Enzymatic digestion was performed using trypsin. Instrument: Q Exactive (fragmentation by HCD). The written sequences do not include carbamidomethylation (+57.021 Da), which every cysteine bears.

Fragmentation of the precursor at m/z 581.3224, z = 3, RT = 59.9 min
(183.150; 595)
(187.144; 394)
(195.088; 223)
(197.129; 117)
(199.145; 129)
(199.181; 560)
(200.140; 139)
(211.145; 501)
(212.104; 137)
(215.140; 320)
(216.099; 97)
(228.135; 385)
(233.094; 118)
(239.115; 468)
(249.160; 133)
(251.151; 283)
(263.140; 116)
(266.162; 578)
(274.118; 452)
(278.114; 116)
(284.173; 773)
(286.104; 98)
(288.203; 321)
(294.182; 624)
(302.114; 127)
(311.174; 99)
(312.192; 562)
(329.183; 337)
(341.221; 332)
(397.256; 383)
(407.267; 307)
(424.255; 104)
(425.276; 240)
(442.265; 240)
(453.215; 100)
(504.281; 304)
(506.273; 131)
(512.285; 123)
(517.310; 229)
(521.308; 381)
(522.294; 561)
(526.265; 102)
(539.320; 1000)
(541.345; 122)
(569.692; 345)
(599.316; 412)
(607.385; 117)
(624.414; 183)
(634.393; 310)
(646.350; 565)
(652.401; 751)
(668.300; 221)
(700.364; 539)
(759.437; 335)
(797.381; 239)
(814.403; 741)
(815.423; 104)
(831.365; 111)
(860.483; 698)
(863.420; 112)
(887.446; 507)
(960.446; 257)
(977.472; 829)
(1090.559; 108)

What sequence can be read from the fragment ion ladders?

Neutral mass 1740.945 Da (precursor m/z 581.3224, 3+).

y ladder from the C-terminus, baseline water + proton = 19.018:
y2 284.173: +265.155 = a gap, perhaps H + K
y3 397.256: +113.083 = L/I
y4 512.285: +115.029 = D
y5 599.316: +87.031 = S
y6 700.364: +101.048 = T
y7 814.403: +114.039 = N
y8 977.472: +163.069 = Y
y9 1090.559: +113.087 = L/I
MH+ - last y ion: 651.39 = an open gap

Reading the b ions from the N-terminus, with a proton (1.007) as the start:
b2 211.145: +210.138 = a gap, perhaps L/I + P
b3 312.192: +101.047 = T
b4 425.276: +113.084 = L/I
b5 539.320: +114.044 = N
b6 652.401: +113.081 = L/I

From these steps alone: [210.138]TLNLLYNTSDL[265.155]. I and L are not distinguished.

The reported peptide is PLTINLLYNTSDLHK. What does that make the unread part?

210.138 Da is PL, whose residues add up to 210.137.
265.155 Da is HK, whose residues add up to 265.154.
Total: 1740.941 Da calculated, 1740.945 Da from the precursor.

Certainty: 99%
Labelled peaks: 183.150: a_2; 187.144: internal-LT-CO; 197.129: internal-LT-H2O; 200.140: internal-IN-CO; 211.145: b_2; 215.140: internal-LT; 216.099: internal-NT; 228.135: internal-IN; 251.151: internal-LH; 266.162: y_2-H2O; 278.114: internal-YN; 284.173: y_2; 294.182: b_3-H2O; 311.174: internal-TIN-H2O; 312.192: b_3; 329.183: internal-TIN; 341.221: internal-INL; 397.256: y_3; 407.267: b_4-H2O; 425.276: b_4; 442.265: internal-LTIN; 504.281: internal-NLLY; 512.285: y_4; 521.308: b_5-H2O; 522.294: b_5-NH3; 539.320: b_5; 599.316: y_5; 634.393: b_6-H2O; 652.401: b_6; 700.364: y_6; 797.381: y_7-NH3; 814.403: y_7; 960.446: y_8-NH3; 977.472: y_8; 1090.559: y_9